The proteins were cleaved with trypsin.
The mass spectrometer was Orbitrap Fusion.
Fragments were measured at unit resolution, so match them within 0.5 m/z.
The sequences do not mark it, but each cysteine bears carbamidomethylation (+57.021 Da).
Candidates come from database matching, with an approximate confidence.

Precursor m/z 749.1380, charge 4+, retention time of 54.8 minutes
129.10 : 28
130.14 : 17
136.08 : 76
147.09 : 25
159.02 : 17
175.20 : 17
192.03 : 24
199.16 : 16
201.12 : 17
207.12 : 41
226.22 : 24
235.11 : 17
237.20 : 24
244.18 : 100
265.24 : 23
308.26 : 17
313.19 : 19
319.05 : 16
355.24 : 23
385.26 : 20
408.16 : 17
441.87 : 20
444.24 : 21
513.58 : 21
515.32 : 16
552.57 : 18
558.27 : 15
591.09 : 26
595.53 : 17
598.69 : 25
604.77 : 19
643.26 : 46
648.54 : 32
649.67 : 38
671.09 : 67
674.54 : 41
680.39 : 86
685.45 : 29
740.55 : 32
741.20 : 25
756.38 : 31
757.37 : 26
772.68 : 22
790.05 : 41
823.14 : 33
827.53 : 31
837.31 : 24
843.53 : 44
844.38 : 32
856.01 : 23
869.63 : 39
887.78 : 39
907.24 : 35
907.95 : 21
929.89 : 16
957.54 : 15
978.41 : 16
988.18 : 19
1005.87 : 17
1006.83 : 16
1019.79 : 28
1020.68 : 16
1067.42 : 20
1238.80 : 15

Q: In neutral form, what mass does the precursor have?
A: 2992.523 Da [(m/z − 1.00728) × 4].

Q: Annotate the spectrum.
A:
147.09: y1+
244.18: y2+
444.24: y4+
515.32: y5+
685.45: y7+
756.38: y8+
843.53: y9+
1238.80: y13+
265.24: b2+
552.57: b13+++
907.24: b15++
1019.79: b17++
680.39: b17+++
129.10: y1-H2O+
226.22: y2-H2O+
355.24: y3-H2O+
869.63: b14-H2O++
237.20: a2+
827.53: b22+++ or b13++
136.08: Imm-Y

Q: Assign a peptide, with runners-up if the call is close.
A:
1. YTELRPFVM[+15.9949]HINHTGPQLSAGLAAEPK	confident, 99%

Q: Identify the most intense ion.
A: m/z 244.18: y2+, the last 2 residues (PK), charge 1+.

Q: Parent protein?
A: Phosphoglycerate mutase family protein (MSMEG_4193, A0QZY4), residues 187 to 213.